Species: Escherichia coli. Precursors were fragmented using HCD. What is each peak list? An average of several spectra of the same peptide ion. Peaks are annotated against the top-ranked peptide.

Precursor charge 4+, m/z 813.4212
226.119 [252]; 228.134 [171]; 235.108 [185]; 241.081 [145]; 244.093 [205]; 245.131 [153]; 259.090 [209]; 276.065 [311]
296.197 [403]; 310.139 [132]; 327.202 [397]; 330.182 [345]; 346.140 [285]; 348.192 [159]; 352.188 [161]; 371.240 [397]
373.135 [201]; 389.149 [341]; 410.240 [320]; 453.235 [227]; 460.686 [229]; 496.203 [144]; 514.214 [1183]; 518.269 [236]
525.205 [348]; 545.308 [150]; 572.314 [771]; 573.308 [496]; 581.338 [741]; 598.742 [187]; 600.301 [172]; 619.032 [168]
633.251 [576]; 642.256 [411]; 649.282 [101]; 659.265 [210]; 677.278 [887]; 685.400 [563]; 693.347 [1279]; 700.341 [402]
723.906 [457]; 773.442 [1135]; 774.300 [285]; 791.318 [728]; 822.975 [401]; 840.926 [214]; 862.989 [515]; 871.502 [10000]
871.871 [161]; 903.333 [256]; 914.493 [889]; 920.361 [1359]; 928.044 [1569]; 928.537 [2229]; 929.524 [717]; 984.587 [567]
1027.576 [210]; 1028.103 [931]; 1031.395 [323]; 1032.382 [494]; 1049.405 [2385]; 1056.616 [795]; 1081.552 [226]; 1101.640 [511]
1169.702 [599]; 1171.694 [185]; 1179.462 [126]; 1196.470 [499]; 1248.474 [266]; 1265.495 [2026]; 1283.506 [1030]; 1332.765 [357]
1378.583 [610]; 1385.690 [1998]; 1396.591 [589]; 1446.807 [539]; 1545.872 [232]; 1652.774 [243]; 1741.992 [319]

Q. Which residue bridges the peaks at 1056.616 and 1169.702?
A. Observed difference: 113.086. Matching residue: leucine or isoleucine (L/I). Residue mass: 113.084.

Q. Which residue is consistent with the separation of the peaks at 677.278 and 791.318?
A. Peak-to-peak difference 114.040; matches asparagine (N), residue mass 114.043.

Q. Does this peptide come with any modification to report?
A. No reportable modification.

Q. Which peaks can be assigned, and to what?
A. {"235.108": "int. FS", "241.081": "int. EE-18", "244.093": "int. NE", "259.090": "int. EE", "296.197": "int. PVV", "310.139": "b3-18", "330.182": "int. FSL-18", "348.192": "int. FSL", "371.240": "y3", "373.135": "int. NEE", "410.240": "int. PVVN", "496.203": "b5-18", "514.214": "b5", "572.314": "y5", "573.308": "int. PVVNY", "581.338": "y15^3", "619.032": "y16^3", "649.282": "a6", "659.265": "b6-18", "677.278": "b6", "685.400": "y6", "723.906": "y12^2", "773.442": "y13^2", "774.300": "b7-17", "791.318": "b7", "822.975": "y14^2", "862.989": "y15-17^2", "871.502": "y15^2", "903.333": "b8-17", "920.361": "b8", "928.044": "y16^2", "928.537": "y16^2 13C", "984.587": "y17^2", "1028.103": "y18^2", "1031.395": "b9-18", "1032.382": "b9-17", "1049.405": "b9", "1056.616": "y9", "1101.640": "y19^2", "1169.702": "y10", "1196.470": "b10", "1265.495": "b11-18", "1283.506": "b11", "1332.765": "y11", "1378.583": "b12-18", "1396.591": "b12", "1446.807": "y12", "1545.872": "y13", "1741.992": "y15"}

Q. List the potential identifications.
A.
1) PTEGEYNEEFSLLPVVNYLKDKLSNPVR | confident

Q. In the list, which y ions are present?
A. y3, y5, y6, y9, y10, y11, y12, y13, y14, y15, y16, y17, y18 and y19.

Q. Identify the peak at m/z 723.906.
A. That peak, m/z 723.906, is y12^2: the last 12 residues (NYLKDKLSNPVR), charge 2+.

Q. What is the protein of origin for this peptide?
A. Phosphoglycerate kinase (pgk, P0A799), residues 63 to 90.

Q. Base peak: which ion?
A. The signal at m/z 871.502 corresponds to y15^2, namely the last 15 residues (PVVNYLKDKLSNPVR), charge 2+.